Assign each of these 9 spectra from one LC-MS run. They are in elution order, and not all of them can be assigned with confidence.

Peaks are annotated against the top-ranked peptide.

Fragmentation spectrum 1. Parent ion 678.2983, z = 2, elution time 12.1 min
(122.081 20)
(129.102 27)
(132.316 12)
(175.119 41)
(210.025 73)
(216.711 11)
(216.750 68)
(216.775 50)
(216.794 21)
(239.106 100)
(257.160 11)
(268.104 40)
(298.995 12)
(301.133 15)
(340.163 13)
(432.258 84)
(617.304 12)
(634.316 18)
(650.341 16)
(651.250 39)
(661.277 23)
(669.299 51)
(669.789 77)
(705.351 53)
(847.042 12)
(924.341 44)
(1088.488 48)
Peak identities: y1 175.119, y4 432.258, y6 634.316, y7 705.351, y11 1088.488, b2 268.104, b6 651.250, b9 924.341, y2-17 257.160, precursor-18^2 669.299, precursor-17^2 669.789
ID: H(ox)NGPNDASDGTVR (confidence 0.35)

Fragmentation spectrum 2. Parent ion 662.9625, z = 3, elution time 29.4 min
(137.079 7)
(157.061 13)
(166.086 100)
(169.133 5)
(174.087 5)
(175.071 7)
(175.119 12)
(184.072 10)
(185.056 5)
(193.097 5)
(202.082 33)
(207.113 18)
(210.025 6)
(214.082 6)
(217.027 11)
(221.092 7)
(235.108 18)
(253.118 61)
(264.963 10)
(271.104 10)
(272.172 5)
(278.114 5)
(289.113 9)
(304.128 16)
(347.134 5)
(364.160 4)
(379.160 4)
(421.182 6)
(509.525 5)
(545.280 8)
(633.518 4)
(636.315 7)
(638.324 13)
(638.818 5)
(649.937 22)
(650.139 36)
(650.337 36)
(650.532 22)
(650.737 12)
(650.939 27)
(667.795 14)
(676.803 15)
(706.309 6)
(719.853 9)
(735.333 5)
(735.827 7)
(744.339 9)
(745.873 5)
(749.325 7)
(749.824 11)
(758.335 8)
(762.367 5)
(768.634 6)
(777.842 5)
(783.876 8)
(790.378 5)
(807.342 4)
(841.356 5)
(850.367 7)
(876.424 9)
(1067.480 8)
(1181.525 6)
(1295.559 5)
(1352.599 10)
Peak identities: b12 1352.599, b7-17 758.335
ID: MELQVSSGFVC(cam)NTC(cam)PEK with an M+1 precursor (confidence 0.35); else MELQVSSGFVC(cam)N(deam)TC(cam)PEK (confidence 0.10)
Deamidation and a 13C precursor both add about 1 Da.

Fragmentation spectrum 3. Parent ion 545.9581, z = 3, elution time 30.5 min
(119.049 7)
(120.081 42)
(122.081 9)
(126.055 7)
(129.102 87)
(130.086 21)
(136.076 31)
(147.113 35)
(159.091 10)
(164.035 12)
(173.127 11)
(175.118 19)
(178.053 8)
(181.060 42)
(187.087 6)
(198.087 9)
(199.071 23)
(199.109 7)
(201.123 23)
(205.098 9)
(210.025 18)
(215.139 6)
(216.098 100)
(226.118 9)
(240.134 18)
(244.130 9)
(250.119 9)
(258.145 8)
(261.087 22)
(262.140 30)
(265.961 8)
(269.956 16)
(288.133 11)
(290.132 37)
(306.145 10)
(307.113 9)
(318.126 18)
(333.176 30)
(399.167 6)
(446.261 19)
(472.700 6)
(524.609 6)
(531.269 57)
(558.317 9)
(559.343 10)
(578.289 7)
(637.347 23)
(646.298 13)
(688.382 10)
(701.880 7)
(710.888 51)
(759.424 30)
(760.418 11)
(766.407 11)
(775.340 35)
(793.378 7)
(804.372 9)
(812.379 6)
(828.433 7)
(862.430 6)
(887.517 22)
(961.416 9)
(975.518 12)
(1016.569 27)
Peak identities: y1 147.113, y2 262.140, y3 333.176, y4 446.261, y5 559.343, y6 688.382, y7 759.424, y8 887.517, y9 1016.569, y10^2 558.317, y12^2 637.347, y13^2 710.888, b2 216.098, y1-18 129.102, y1-17 130.086, y2-18 244.130, y13-18^2 701.880, y14-17^2 766.407, b2-18 198.087, b2-17 199.071, int TV-28 173.127, int TV 201.123, int FG 205.098, int EK-18 240.134, int EK 258.145, int FGT-18 288.133, int FGT 306.145, imm(F) 120.081
ID: SQFGTVEKAEIIADK (confidence 0.99)
Mods: none | Organism: Homo sapiens | Stretches of unproven order: S1-Q2, G4-T5

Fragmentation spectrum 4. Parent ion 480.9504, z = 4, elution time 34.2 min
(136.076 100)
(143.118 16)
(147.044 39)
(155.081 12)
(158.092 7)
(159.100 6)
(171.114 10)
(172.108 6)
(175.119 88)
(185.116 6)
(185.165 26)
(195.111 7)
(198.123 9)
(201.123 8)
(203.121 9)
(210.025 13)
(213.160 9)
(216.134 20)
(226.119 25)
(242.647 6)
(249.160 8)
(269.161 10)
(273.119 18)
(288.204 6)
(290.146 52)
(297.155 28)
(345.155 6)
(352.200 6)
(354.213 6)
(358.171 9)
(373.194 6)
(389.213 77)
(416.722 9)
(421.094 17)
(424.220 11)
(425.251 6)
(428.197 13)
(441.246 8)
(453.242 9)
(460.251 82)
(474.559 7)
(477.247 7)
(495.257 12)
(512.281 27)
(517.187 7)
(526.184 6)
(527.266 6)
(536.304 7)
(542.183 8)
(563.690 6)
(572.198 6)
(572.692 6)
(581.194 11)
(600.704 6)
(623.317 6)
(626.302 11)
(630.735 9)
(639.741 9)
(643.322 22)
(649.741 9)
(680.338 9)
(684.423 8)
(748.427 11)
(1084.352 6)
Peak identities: y1 175.119, y2 290.146, y3 389.213, y3^2 195.111, y4 460.251, y5 623.317, y6 680.338, y11^2 639.741, b2 216.134, b5 441.246, b6 512.281, b7 643.322, b13^2 649.741, y1-17 158.092, y2-17 273.119, y10-18^2 581.194, y11-18^2 630.735, b2-18 198.123, b4-18 352.200, b5-17 424.220, b6-17 495.257, b7-17 626.302, int AV-28 143.118, int PG 155.081, int AV 171.114, int PGA 226.119, int PGAA 297.155, int KPGA 354.213, int PGAAM 428.197, int PGAAMV 527.266, imm(Y) 136.076
ID: SKPGAAMVEMADGYAVDR and an iron(III) ion in place of three protons (+52.911 Da), position not fixed by the fragments (confidence 0.90)
Organism: Homo sapiens

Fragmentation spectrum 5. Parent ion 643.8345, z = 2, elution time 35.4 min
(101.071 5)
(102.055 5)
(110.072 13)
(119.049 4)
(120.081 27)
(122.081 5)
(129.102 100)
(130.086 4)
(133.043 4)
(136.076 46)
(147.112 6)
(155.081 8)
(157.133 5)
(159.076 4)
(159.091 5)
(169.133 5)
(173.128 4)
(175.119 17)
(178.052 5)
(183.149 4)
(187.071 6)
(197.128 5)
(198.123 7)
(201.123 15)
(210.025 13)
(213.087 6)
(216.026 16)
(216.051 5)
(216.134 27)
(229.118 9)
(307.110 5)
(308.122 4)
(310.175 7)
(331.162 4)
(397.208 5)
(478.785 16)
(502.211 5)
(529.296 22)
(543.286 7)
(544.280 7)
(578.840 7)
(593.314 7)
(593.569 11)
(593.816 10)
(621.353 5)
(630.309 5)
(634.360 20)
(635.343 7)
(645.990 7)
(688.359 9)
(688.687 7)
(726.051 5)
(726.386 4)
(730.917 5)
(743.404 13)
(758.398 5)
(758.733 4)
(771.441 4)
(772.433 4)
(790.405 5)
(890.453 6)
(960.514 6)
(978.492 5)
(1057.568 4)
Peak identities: y1 147.112, y2 310.175, y3 397.208, b8 890.453, y1-18 129.102, y1-17 130.086, imm(F) 120.081, imm(Y) 136.076
ID: KATDFDVLSYK (confidence 0.55)

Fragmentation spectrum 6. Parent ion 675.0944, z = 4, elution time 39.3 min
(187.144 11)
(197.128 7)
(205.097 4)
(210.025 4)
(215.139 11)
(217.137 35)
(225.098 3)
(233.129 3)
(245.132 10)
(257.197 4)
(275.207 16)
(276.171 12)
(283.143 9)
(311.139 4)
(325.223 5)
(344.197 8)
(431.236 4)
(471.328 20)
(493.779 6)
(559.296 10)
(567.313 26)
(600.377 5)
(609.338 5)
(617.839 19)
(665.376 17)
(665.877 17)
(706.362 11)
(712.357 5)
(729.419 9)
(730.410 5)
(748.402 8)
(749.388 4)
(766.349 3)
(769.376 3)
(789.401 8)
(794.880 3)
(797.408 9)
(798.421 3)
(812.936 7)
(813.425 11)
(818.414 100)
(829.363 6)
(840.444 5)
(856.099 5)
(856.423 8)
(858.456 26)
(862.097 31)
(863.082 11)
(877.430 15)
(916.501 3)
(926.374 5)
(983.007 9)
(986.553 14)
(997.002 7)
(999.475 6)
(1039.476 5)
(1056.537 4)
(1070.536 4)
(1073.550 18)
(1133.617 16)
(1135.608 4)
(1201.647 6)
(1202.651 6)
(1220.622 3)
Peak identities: y3 431.236, y4 559.296, y5 706.362, y7 916.501, y13^2 812.936, y16^2 983.007, y19^3 789.401, y20^3 818.414, y21^3 862.097, b2 245.132, a2 217.137
ID: LMSNMRPQDSWR(me2)GPPPLFQQQR (confidence 0.35)

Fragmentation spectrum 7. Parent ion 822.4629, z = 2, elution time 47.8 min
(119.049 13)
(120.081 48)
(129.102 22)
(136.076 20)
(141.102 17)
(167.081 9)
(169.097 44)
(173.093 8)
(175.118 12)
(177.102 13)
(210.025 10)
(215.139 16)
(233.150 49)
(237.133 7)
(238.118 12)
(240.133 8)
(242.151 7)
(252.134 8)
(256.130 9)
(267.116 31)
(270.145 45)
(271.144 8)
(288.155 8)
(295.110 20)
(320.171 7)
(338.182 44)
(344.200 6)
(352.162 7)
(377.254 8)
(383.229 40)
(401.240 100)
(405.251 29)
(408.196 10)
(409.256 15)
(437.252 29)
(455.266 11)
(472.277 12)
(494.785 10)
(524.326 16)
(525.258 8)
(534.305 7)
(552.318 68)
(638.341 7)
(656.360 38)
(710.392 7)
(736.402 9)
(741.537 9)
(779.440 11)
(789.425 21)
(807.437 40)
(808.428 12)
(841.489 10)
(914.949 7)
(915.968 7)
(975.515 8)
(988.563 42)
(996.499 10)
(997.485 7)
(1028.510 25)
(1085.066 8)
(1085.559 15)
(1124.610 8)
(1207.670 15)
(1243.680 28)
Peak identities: y2 233.150, y4 401.240, y5 472.277, y7 656.360, y12 1207.670, b3 338.182, b4 437.252, b5 534.305, b8 841.489, b9 988.563, b9^2 494.785, b12 1243.680, y2-18 215.139, y4-18 383.229, b3-18 320.171, b7-18 710.392, a4 409.256, int AP-28 141.102, int AP 169.097, int AT 173.093, int HV 237.133, int PSA-18 238.118, int APA 240.133, int PAT-18 252.134, int PSA 256.130, int PAT 270.145, int PPPL 405.251, int PPLF 455.266, int PPPLF 552.318, imm(F) 120.081
ID: LSHVPPPLFPSAPATL (confidence 0.99)
Mods: none | Organism: Homo sapiens | Stretches of unproven order: L1-H3, P6-L8, P10-S11, P13-A14, T15-L16

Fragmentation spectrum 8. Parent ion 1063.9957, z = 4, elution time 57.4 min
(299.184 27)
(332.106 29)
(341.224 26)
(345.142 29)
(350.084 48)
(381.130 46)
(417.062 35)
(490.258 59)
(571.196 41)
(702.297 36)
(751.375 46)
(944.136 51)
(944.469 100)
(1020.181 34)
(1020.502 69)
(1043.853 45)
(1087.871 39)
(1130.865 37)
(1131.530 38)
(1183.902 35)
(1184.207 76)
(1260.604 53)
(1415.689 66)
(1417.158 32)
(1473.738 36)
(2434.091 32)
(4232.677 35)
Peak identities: y4 490.258, y25^2 1415.689, y25^3 944.136, y27^3 1020.181, y28^3 1043.853, y31^3 1183.902, b4 345.142, b7 702.297, b6-18 571.196, int SED 332.106, y25^3 iso1 944.469
ID: GEASEDLC(cam)EMALDPELLLLRDDGEEEFAGAKLEDSEVR with an M+2 precursor (confidence 0.60)

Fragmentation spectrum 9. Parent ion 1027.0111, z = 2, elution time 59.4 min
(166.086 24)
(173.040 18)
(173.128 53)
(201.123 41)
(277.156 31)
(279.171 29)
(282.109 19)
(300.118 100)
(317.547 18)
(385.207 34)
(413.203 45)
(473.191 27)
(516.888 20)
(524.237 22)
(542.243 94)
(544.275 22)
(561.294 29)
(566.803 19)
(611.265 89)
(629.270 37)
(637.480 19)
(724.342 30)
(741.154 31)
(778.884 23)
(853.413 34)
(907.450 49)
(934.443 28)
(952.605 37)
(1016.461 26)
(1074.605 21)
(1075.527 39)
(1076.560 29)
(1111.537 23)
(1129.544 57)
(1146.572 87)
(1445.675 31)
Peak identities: y1 166.086, y2 279.171, y8 907.450, b2 277.156, b5 561.294, b10 1075.527, b11 1146.572, b14 1445.675, b5-17 544.275, b11-17 1129.544, int PSD-18 282.109, int PSD 300.118, int PSDL 413.203, int PSDLE 542.243, int PSDLES 629.270
ID: LYIGNLSENAAPSDLESIF (confidence 0.90)
Mods: none | Organism: Homo sapiens | Stretches of unproven order: L1-Y2, I3-N5, L6-A10, P12-D14, L15-S17

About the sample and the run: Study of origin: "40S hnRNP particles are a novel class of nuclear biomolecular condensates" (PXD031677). In terms of species, the sample is from Homo sapiens. Enzymatic digestion was performed using trypsin.